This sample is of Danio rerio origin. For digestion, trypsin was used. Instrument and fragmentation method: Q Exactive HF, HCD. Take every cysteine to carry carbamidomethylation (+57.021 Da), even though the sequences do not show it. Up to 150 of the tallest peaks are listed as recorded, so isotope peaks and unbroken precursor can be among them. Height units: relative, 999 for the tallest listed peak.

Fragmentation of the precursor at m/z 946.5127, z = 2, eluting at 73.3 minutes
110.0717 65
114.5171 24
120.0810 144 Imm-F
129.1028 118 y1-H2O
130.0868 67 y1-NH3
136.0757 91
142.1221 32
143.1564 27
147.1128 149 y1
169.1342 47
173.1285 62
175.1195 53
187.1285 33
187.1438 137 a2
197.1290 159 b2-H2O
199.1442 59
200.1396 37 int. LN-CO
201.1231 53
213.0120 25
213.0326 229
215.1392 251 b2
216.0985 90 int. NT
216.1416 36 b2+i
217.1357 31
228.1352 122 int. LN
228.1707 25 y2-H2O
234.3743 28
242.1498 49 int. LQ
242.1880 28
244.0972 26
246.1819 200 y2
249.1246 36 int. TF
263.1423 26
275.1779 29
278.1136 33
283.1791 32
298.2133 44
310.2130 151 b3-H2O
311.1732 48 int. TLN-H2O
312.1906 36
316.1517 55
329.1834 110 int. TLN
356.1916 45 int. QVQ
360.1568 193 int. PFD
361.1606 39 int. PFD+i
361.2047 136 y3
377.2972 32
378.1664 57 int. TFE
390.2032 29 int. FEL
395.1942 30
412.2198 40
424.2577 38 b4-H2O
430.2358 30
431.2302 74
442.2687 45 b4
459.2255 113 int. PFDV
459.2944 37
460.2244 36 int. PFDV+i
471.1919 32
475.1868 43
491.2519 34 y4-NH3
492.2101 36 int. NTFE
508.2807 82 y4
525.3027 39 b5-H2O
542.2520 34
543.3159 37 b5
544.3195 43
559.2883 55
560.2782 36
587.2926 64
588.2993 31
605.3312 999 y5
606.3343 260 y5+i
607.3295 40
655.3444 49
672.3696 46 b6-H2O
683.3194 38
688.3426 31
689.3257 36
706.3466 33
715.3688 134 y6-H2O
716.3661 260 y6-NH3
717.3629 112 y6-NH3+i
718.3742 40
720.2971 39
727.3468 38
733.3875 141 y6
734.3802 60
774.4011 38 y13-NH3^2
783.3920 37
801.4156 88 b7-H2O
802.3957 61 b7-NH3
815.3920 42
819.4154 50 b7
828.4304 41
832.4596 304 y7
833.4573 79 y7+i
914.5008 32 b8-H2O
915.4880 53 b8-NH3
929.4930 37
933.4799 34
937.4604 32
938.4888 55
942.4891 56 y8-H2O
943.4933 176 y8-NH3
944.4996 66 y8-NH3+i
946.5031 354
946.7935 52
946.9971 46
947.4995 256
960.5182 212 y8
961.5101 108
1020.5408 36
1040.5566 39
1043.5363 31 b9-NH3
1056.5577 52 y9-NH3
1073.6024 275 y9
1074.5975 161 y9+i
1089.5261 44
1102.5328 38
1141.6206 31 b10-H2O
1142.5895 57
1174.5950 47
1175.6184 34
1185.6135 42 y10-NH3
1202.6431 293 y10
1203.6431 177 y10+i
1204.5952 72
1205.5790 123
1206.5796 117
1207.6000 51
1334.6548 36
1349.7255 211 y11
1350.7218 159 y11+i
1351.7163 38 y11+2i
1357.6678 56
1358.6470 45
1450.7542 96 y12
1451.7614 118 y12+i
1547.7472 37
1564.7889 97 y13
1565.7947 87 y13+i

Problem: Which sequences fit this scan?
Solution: LTLNTFELQVQPFDVK
Match probability: 99%
Alternatives: none